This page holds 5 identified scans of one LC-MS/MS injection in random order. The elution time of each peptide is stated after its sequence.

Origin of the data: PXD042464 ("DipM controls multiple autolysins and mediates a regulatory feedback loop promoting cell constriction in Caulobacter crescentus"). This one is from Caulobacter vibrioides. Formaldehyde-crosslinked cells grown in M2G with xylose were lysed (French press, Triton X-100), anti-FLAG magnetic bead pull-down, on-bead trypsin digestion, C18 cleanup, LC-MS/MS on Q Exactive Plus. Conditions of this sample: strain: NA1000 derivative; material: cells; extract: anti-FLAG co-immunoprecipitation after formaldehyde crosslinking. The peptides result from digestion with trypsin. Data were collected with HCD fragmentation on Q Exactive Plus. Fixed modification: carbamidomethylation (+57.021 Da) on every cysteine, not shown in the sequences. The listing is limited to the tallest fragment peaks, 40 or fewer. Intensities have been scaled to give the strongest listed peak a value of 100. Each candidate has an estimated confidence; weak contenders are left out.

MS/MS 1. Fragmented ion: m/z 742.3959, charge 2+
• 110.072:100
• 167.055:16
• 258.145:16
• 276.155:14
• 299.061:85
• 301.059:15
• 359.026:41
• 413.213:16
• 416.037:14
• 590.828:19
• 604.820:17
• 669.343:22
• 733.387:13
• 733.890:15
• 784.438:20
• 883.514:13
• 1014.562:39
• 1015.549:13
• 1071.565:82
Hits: {"FRGQPVVVMGHEK": "98%"}
Ions assigned:
| m/z | ion |
|---|---|
| 110.072 | Imm-H |
| 258.145 | y2-H2O |
| 276.155 | y2 |
| 413.213 | y3 |
| 604.820 | b11++ |
| 669.343 | b12++ |
| 733.387 | precursor-H2O++ |
| 733.890 | precursor-H2O++ isotope |
| 784.438 | b7 |
| 883.514 | b8 |
| 1014.562 | b9 |
| 1071.565 | b10 |
Recorded at 18.7 min

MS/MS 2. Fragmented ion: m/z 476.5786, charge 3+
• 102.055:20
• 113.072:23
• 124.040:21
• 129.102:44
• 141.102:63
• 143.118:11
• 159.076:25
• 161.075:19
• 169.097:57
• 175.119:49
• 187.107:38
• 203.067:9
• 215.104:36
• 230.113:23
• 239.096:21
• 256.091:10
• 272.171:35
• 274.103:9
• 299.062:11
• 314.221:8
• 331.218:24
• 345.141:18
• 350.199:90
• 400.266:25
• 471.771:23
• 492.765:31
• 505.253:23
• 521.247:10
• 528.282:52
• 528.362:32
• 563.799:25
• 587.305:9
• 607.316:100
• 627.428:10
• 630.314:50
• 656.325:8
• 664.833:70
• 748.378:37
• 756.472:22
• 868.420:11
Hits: {"VDSAAVADAAPERR": "99%"}
Ions assigned:
| m/z | ion |
|---|---|
| 102.055 | Imm-E |
| 141.102 | internal AP-CO |
| 159.076 | internal SA |
| 169.097 | internal AP |
| 175.119 | y1 |
| 187.107 | a2 |
| 203.067 | internal DS |
| 215.104 | b2 |
| 230.113 | internal SAA |
| 256.091 | internal DSA-H2O |
| 274.103 | internal DSA |
| 331.218 | y2 |
| 345.141 | internal DSAA |
| 350.199 | y6++ |
| 492.765 | y9++ |
| 528.282 | y10++ |
| 563.799 | y11++ |
| 607.316 | y12++ |
| 656.325 | y13-NH3++ |
| 664.833 | y13++ |
| 868.420 | y8-NH3 |
Recorded at 14.4 min

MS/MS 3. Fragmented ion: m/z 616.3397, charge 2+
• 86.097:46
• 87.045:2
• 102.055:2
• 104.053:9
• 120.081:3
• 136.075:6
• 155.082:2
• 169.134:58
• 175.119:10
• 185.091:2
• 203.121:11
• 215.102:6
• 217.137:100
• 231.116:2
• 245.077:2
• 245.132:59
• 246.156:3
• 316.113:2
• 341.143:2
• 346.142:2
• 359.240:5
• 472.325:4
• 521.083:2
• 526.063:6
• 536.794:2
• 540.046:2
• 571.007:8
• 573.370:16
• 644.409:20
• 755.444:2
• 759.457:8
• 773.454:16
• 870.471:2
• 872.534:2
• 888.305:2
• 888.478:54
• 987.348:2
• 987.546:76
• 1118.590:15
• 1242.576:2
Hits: {"IMVDEATLLAR": "99%"}
Ions assigned:
| m/z | ion |
|---|---|
| 86.097 | Imm-L/I |
| 102.055 | Imm-E |
| 104.053 | Imm-M |
| 175.119 | y1 |
| 203.121 | internal MV-CO |
| 215.102 | internal VD |
| 217.137 | a2 |
| 231.116 | internal MV |
| 245.077 | internal DE |
| 245.132 | b2 |
| 246.156 | y2 |
| 316.113 | internal DEA |
| 346.142 | internal MVD |
| 359.240 | y3 |
| 472.325 | y4 |
| 573.370 | y5 |
| 644.409 | y6 |
| 755.444 | y7-H2O |
| 773.454 | y7 |
| 870.471 | y8-H2O |
| 888.478 | y8 |
| 987.546 | y9 |
| 1118.590 | y10 |
Recorded at 45.5 min

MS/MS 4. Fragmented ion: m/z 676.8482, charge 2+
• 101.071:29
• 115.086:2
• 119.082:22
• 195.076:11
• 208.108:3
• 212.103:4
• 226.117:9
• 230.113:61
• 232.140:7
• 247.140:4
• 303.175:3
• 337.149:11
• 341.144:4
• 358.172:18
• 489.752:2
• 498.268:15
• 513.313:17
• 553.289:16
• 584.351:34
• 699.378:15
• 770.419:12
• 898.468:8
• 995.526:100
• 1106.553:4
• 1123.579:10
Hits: {"TQQPQADAPLAGR": "99%"}
Ions assigned:
| m/z | ion |
|---|---|
| 101.071 | Imm-Q |
| 212.103 | b2-H2O |
| 226.117 | internal QP |
| 230.113 | b2 |
| 232.140 | y2 |
| 303.175 | y3 |
| 341.144 | b3-NH3 |
| 358.172 | b3 |
| 489.752 | y10-NH3++ |
| 498.268 | y10++ |
| 513.313 | y5 |
| 553.289 | y11-H2O++ |
| 584.351 | y6 |
| 699.378 | y7 |
| 770.419 | y8 |
| 898.468 | y9 |
| 995.526 | y10 |
| 1106.553 | y11-NH3 |
| 1123.579 | y11 |
Recorded at 17.9 min

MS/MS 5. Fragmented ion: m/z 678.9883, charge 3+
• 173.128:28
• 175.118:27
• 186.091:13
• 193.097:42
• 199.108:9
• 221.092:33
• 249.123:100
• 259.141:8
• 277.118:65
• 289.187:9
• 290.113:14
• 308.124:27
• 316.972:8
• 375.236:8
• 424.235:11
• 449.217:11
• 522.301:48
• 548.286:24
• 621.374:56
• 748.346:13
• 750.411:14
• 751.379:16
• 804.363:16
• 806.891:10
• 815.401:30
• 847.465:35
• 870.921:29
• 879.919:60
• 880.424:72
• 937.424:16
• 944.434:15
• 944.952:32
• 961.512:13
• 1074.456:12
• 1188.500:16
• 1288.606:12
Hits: {"FEEQGRPDDNPEVFVTR": "99%"}
Ions assigned:
| m/z | ion |
|---|---|
| 175.118 | y1 |
| 249.123 | a2 |
| 259.141 | y2-NH3 |
| 277.118 | b2 |
| 375.236 | y3 |
| 424.235 | y7++ |
| 522.301 | y4 |
| 621.374 | y5 |
| 750.411 | y6 |
| 751.379 | y13++ |
| 806.891 | y14-NH3++ |
| 815.401 | y14++ |
| 847.465 | y7 |
| 870.921 | y15-H2O++ |
| 879.919 | y15++ |
| 880.424 | y15++ isotope |
| 944.434 | y16++ |
| 961.512 | y8 |
| 1074.456 | b9 |
| 1188.500 | b10 |
| 1288.606 | y11 |
Recorded at 31.3 min